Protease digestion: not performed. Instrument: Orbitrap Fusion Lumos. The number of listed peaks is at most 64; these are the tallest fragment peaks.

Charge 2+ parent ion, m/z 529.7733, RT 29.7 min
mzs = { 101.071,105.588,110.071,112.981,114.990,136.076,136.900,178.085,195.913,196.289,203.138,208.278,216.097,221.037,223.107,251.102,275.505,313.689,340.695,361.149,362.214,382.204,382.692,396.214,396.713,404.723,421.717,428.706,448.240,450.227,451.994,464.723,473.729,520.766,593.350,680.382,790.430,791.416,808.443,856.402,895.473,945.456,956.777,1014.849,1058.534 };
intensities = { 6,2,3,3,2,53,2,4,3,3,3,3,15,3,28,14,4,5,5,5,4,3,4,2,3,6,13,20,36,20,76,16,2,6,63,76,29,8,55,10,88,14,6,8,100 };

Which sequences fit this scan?
YSQSPRHAL
Match confidence: high

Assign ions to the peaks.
{"203.14": "y2 +AL", "593.35": "y5 +PRH", "680.38": "y6 +S", "340.70": "y6^2", "808.44": "y7 +Q", "404.72": "y7^2", "895.47": "y8 +S", "448.24": "y8^2", "251.10": "b2 +YS", "856.40": "b7", "428.71": "b7^2", "790.43": "y7-H2O", "791.42": "y7-NH3", "396.21": "y7-NH3^2", "361.15": "b3-H2O", "223.11": "a2", "520.77": "parent-H2O^2", "1058.53": "parent", "216.10": "SQ internal", "101.07": "imm(Q)", "110.07": "imm(H)", "136.08": "imm(Y)"}

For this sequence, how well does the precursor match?
Error in ppm: +1.5 (calculated m/z 529.7725).

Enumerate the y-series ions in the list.
y2, y5, y6, y7 and y8.

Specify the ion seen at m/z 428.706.
The peak at m/z 428.706 comes from b7^2, that is, the first 7 residues (YSQSPRH), charge 2+.